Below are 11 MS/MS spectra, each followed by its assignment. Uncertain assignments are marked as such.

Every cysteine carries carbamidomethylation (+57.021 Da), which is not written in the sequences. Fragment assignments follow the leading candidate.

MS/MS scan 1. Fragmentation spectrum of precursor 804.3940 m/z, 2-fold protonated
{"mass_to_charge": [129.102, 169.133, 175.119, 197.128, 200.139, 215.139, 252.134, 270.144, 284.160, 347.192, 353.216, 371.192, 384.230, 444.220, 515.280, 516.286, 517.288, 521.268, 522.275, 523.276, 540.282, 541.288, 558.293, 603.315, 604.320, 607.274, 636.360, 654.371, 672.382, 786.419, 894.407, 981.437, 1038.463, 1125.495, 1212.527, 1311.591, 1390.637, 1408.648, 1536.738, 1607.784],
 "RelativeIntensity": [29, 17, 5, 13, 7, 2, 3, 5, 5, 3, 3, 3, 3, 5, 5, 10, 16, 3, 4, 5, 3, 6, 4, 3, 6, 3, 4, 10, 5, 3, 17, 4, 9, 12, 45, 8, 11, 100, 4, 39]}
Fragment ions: y13 1408.648; prec 1607.784; y13-H2O 1390.637; b2 200.139; y4 444.220; b3-NH3 284.160; y1 175.119; y14 1536.738
Sequence: AKTVSSGSPWYGPDR
Assignment confidence: high
Runners-up: none in contention
Monoisotopic mass: 1606.7740 Da | Bonds covered: 4 of 14 | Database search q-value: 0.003

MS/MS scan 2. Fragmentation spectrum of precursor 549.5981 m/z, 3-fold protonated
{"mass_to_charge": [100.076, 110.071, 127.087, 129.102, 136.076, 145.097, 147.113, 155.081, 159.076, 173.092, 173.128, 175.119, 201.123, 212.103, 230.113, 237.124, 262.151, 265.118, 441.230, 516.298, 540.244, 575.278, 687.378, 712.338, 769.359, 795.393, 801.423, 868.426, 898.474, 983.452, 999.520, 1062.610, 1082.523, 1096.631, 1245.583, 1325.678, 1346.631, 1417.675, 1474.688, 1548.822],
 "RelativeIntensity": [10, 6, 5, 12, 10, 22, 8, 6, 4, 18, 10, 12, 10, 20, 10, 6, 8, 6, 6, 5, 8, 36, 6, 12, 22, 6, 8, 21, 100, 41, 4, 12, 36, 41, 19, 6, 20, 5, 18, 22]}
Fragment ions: y9 983.452; y10 1082.523; y5 575.278; y7 769.359; a2 145.097; y8 868.426; b3-H2O 212.103; y12 1346.631; y11 1245.583; b2 173.092; y14 1474.688; y6 712.338; y1 175.119; b3 230.113; imm(Y) 136.076; y2 262.151; imm(H) 110.071; TY internal 265.118; b2-H2O 155.081; TY-CO internal 237.124; y13 1417.675; TG internal 159.076
Sequence: ATGATYVDVGHPSESR
Assignment confidence: high
Runners-up: none in contention
Monoisotopic mass: 1645.7696 Da | Bonds covered: 12 of 15

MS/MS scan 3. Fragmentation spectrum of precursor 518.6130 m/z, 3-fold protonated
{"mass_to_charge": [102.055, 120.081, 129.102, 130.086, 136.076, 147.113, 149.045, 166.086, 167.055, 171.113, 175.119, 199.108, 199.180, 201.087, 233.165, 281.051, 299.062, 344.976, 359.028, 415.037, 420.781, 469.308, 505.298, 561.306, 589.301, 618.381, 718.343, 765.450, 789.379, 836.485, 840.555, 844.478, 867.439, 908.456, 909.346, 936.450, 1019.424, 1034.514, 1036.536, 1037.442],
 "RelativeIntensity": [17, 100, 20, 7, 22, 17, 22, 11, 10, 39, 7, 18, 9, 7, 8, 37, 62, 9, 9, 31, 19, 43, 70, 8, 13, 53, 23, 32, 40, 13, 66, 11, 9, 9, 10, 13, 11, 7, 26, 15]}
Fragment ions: imm(F) 120.081; y5 505.298; y6 618.381; b7 789.379; LG internal 171.113; y7 765.450; b6 718.343; y1-H2O 129.102; y1 147.113; imm(E) 102.055; y8 836.485; b8 936.450; b5 589.301; a8 908.456; a5 561.306; y1-NH3 130.086; AE internal 201.087
Sequence: M(+15.99)KEIAEAFLGTTVK
Assignment confidence: high
Runners-up: none in contention
Monoisotopic mass: 1552.8171 Da | Bonds covered: 6 of 13 | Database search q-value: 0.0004

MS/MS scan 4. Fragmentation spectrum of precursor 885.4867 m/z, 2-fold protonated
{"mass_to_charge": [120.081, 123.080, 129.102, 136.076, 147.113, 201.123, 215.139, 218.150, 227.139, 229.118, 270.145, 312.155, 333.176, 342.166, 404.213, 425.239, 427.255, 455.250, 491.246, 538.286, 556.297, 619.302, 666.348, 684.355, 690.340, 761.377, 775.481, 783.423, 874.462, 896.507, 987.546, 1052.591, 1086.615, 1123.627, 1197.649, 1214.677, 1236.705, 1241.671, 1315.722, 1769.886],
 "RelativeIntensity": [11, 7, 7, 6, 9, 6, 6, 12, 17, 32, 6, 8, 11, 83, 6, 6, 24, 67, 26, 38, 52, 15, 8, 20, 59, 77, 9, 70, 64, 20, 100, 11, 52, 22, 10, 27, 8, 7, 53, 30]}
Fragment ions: y10 1123.627; imm(F) 120.081; y9 1052.591; y7 775.481; y11 1236.705; imm(Y) 136.076
Sequence: LASDFLANYIFLAVGR
Assignment confidence: moderate
Runners-up: none in contention

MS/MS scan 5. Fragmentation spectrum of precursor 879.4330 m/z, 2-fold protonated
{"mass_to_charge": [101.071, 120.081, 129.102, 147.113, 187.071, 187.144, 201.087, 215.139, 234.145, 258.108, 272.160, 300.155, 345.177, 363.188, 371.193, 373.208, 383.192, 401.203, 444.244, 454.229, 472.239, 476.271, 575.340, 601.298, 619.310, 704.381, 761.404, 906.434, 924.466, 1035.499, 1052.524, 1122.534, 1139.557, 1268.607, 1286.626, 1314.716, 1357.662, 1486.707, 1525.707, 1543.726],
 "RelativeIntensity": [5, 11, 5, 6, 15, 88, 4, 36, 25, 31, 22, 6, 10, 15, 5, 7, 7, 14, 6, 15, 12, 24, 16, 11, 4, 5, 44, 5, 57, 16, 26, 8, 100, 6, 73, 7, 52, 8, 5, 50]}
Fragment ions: y10 1139.557; a2 187.144; y11 1286.626; y8 924.466; y12 1357.662; y14 1543.726; y7 761.404; b2 215.139; GEA internal 258.108; y9 1052.524; y2 234.145; y4 476.271; b3 272.160; y9-NH3 1035.499; y5 575.340; GE internal 187.071; b5-H2O 454.229; y3 363.188; b4 401.203; b5 472.239; b6-H2O 601.298; imm(F) 120.081; y3-H2O 345.177; y13 1486.707; y10-NH3 1122.534; a4 373.208; b4-H2O 383.192; y1 147.113; LGE internal 300.155; y11-H2O 1268.607; a5 444.244; LGEA internal 371.193; y1-H2O 129.102; y6 704.381; imm(Q) 101.071; y14-H2O 1525.707; b6 619.310; EA internal 201.087
Sequence: TLGEAFSQYGEVLESK
Assignment confidence: very high
Runners-up: none in contention
Monoisotopic mass: 1756.8519 Da | Bonds covered: 14 of 15 | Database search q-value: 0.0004

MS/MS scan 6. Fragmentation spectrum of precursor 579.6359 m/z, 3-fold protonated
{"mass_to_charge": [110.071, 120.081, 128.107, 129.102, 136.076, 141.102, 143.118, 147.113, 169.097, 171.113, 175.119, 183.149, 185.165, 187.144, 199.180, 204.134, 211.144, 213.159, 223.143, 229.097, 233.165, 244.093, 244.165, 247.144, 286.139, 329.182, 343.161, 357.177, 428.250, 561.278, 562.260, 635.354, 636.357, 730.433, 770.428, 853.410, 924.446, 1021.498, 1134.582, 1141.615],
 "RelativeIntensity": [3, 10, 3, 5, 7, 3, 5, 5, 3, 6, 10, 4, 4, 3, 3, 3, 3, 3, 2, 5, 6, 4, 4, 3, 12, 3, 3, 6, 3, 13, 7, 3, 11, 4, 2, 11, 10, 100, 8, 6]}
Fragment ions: y9 1021.498; b3 286.139; y5 636.357; y7 853.410; imm(F) 120.081; y1 175.119; y8 924.446; y10 1134.582; b4 357.177; b2 171.113; a2 143.118; IP-CO internal 183.149; GDA internal 244.093; VF internal 247.144; PA internal 169.097; a4 329.182; imm(H) 110.071; IP internal 211.144; GDAV internal 343.161; PA-CO internal 141.102
Sequence: LGDAVFIPAGCPHQVR
Assignment confidence: very high
Runners-up: none in contention
Monoisotopic mass: 1735.8828 Da | Bonds covered: 9 of 15 | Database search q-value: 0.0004

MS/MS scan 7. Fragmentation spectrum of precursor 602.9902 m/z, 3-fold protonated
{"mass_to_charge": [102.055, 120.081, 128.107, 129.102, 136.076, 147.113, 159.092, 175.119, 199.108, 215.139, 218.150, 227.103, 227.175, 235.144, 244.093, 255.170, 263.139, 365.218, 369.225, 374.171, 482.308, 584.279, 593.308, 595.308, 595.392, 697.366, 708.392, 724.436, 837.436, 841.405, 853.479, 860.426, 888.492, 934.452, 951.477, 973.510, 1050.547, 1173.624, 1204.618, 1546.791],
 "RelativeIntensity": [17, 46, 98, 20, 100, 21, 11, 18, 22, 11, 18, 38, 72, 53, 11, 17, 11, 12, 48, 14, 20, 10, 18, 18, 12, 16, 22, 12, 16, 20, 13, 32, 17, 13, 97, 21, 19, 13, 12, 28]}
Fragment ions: y3 369.225; y4 482.308; b8 841.405; y1 175.119; imm(E) 102.055; y7 853.479; y6 724.436; y5 595.392
Sequence: QSIENTPALEELLPPR
Assignment confidence: high
Runners-up: none in contention
Monoisotopic mass: 1805.9523 Da | Bonds covered: 7 of 15 | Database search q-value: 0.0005

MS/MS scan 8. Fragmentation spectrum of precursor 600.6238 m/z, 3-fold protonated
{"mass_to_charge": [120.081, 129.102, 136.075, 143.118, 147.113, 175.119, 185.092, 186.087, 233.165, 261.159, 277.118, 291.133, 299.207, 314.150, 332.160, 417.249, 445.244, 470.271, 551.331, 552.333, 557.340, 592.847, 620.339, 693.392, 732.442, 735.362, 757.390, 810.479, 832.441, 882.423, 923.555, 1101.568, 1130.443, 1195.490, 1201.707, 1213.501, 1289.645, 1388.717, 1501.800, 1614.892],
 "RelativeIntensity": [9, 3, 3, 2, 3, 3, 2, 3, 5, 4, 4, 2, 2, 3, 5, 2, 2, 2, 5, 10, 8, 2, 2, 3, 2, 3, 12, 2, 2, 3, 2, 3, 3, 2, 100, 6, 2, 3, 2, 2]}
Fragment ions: imm(F) 120.081; y10 1213.501; a2 233.165; b2 261.159; y1-H2O 129.102; y1 147.113; b4 417.249; y10-H2O 1195.490
Sequence: IFVGGIPTSM(+15.99)NEDEFK
Assignment confidence: high
Runners-up: none in contention
Monoisotopic mass: 1798.8448 Da | Bonds covered: 4 of 15 | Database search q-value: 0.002

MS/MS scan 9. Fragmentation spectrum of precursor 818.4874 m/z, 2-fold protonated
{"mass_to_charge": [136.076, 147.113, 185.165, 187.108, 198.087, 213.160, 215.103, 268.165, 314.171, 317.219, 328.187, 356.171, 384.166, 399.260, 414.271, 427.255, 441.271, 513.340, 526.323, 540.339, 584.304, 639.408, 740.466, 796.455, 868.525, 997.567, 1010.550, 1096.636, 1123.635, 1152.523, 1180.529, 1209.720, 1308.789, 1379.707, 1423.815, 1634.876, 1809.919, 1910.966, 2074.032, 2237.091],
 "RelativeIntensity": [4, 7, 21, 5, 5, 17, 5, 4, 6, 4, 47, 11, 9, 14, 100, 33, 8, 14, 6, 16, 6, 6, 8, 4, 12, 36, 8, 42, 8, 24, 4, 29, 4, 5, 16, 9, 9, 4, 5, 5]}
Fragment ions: y4 414.271; b3 328.187; y10 1096.636; y9 997.567; b4 427.255; y11 1209.720; a2 185.165; b2 213.160; y13 1423.815; b5 540.339; a4 399.260; y5 513.340; y8 868.525; b9 1010.550; VLVE internal 441.271; b10 1123.635; y7 740.466; y1 147.113; VDV internal 314.171; b6 639.408; VD-CO internal 187.108; VD internal 215.103; PGI internal 268.165; y12 1308.789; y3 317.219
Sequence: IVDVLVEQNIVPGIK
Assignment confidence: very high
Runners-up: none in contention
Monoisotopic mass: 1634.9607 Da | Bonds covered: 12 of 14 | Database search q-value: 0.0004

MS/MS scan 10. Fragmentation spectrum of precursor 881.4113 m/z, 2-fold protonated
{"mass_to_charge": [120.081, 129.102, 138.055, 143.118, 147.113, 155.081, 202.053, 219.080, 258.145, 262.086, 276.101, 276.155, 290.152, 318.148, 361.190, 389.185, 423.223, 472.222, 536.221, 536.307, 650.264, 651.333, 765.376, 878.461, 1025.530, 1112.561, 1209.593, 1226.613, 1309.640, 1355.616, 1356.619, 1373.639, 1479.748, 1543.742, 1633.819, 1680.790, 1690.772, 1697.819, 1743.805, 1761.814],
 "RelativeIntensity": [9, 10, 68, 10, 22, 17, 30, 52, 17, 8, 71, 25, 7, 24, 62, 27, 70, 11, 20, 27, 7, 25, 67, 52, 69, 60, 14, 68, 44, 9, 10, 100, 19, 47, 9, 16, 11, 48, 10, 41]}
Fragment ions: y11 1373.639; b3 276.101; y3 423.223; y8 1025.530; y10 1226.613; y6 765.376; a4 361.190; y9 1112.561; b2 219.080; y7 878.461; y13 1543.742; y11-CH4SO 1309.640; prec 1761.814; b4 389.185; y4 536.307; y2 276.155; y5 651.333; M(+15.99)GI internal 318.148; y1 147.113; b5 536.221; y13-CH4SO 1479.748; y2-H2O 258.145; b2-CH4SO 155.081; y14 1690.772; b5-CH4SO 472.222; y11-NH3 1356.619; y1-H2O 129.102; imm(F) 120.081; M(+15.99)N internal 262.086; b6 650.264
Sequence: AM(+15.99)GIM(+15.99)NSFINDIFEK
Assignment confidence: very high
Runners-up: none in contention
Monoisotopic mass: 1760.8113 Da | Bonds covered: 14 of 14 | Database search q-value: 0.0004

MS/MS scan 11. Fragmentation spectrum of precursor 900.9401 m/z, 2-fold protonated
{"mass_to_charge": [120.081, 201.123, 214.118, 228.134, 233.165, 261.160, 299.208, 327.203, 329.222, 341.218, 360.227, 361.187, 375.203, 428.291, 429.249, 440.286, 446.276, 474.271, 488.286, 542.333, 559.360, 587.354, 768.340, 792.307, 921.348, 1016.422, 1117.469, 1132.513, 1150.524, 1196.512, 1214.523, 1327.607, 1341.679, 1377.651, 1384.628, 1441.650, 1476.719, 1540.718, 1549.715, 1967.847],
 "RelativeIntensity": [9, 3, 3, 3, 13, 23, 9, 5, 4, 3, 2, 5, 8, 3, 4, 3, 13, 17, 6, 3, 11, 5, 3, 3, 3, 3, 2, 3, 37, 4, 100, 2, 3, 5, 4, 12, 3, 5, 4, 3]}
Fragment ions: y10 1214.523; y10-CH4SO 1150.524; b2 261.160; b5 474.271; a2 233.165; a5 446.276; y13 1441.650; a6 559.360; imm(F) 120.081; b6 587.354; VGGI internal 327.203; y13-CH4SO 1377.651; y14 1540.718; FVGG internal 361.187; y12 1384.628; y10-H2O 1196.512; GGI internal 228.134; VGG internal 214.118; y6 768.340; y14-CH4SO 1476.719; y8 1016.422; b3 360.227; y9 1117.469; y11 1327.607
Sequence: IFVGGIPTTM(+15.99)TEDEFK
Assignment confidence: very high
Runners-up: none in contention
Monoisotopic mass: 1799.8652 Da | Bonds covered: 8 of 15 | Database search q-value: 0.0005

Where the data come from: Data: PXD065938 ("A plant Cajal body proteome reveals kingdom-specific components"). The sample was prepared from Nicotiana benthamiana. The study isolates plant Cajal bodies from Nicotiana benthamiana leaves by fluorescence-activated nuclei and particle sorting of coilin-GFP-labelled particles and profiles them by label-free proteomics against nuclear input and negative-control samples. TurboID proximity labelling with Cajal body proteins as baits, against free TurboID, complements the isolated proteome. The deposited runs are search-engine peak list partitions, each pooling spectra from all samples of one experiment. Digestion enzyme: trypsin. Charge deconvolution was applied to those fragments whose charge was readable.